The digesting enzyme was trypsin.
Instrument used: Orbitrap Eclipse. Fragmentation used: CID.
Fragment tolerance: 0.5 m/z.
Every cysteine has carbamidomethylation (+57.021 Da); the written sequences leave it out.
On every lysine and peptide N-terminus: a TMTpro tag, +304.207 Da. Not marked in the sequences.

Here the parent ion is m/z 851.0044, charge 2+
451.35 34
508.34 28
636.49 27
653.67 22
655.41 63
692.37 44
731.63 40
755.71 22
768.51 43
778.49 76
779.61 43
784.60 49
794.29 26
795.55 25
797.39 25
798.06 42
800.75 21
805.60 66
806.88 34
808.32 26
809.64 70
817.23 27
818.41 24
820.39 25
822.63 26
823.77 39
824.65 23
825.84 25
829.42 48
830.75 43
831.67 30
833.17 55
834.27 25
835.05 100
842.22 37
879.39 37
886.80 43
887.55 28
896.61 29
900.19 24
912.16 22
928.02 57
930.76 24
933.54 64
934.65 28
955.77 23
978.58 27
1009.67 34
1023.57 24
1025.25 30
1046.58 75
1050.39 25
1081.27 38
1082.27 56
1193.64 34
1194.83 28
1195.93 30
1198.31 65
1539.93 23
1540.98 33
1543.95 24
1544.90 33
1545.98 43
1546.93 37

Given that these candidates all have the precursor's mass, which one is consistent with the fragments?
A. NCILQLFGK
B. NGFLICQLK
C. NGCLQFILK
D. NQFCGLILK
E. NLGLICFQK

Final answer: A, NCILQLFGK.

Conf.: 99%
Ion assignments: 451.35: y1; 508.34: y2; 655.41: y3; 692.37: b3; 768.51: y4; 805.60: b4; 842.22: prec-H2O++; 896.61: y5; 933.54: b5; 934.65: b5 M+1; 1009.67: y6; 1046.58: b6; 1193.64: b7; 1194.83: b7 M+1